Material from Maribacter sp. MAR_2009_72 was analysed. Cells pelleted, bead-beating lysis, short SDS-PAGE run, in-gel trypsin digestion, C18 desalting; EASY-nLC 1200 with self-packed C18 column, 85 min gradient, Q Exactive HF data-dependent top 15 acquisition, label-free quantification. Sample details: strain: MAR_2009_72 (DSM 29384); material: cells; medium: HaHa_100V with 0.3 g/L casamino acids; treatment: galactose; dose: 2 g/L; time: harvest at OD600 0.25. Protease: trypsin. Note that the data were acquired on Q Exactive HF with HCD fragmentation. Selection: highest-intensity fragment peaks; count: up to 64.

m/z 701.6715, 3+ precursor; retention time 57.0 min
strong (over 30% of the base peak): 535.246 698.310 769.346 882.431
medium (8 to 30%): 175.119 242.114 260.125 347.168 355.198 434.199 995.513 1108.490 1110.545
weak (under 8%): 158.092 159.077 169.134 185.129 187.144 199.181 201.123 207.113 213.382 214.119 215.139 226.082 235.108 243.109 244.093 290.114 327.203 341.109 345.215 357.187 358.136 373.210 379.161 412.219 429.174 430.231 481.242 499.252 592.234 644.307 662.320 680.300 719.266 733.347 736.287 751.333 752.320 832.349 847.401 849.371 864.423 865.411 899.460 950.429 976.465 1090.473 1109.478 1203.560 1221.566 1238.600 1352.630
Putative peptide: SATIGSYANQDLIAYTSGDR - 99%
PTMs: none | Formula: C89H139N25O34 | Monoisotopic mass: 2101.9916 Da | Mass error: +0.5 ppm | Bond coverage: 15 of 19 | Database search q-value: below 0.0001 | Precursor neutral mass: 2101.993 Da | Stretches of unproven order: S1-A2, S6-A8, G18-D19
Matched peaks:
  158.092 y1-NH3
  159.077 b2
  175.119 y1
  185.129 IA internal
  187.144 TI-CO internal
  207.113 YA-CO internal
  215.139 TI internal
  235.108 YA internal
  242.114 b3-H2O
  243.109 NQ internal
  244.093 QD internal
  260.125 b3
  345.215 a4
  347.168 y3
  355.198 b4-H2O
  358.136 NQD internal
  373.210 b4
  379.161 GSYA internal
  412.219 b5-H2O
  429.174 ANQD internal
  430.231 b5
  434.199 y4
  499.252 b6-H2O
  535.246 y5
  662.320 b7-H2O
  680.300 y6-H2O
  698.310 y6
  733.347 b8-H2O
  751.333 y7-H2O
  752.320 y7-NH3
  769.346 y7
  847.401 b9-H2O
  864.423 y8-H2O
  865.411 b9
  882.431 y8
  995.513 y9
  1090.473 b11-H2O
  1108.490 b11
  1110.545 y10
  1203.560 b12-H2O
  1221.566 b12
  1238.600 y11
  1352.630 y12